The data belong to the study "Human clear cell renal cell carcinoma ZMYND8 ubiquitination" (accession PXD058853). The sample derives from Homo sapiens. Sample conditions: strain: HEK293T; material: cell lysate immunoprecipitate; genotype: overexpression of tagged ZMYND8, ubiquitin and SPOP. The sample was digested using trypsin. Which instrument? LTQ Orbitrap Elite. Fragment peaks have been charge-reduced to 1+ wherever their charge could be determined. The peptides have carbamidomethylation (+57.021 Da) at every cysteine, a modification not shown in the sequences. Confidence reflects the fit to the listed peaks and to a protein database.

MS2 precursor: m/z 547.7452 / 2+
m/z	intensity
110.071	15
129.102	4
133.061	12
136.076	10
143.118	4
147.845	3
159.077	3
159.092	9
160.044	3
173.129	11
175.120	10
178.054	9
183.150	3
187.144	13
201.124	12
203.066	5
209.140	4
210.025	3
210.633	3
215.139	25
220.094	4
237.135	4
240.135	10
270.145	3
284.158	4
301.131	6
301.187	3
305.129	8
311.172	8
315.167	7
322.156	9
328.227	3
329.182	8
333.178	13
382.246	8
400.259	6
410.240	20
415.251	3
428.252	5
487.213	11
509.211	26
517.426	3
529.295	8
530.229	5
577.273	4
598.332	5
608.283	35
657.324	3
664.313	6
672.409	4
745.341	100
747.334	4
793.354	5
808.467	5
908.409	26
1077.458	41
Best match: WYHVCSSR
Confidence: 99%
PTMs: only the fixed ones
Molecular formula: C48H67N15O13S
Precursor error: -0.5 ppm
Share of listed intensity explained: 45%
Cleavages seen: 5 of 7
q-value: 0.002
Protein match: ATP-dependent RNA helicase DDX1 (DDX1, Q92499)
Location: 627-634
Annotation: 110.071 [H immonium]; 136.076 [Y immonium]; 159.092 [W immonium]; 175.120 [y1]; 209.140 [int HV-CO]; 237.135 [int HV]; 301.131 [int YH]; 322.156 [a2]; 487.213 [b3]; 509.211 [y4]; 608.283 [y5]; 745.341 [y6]; 908.409 [y7]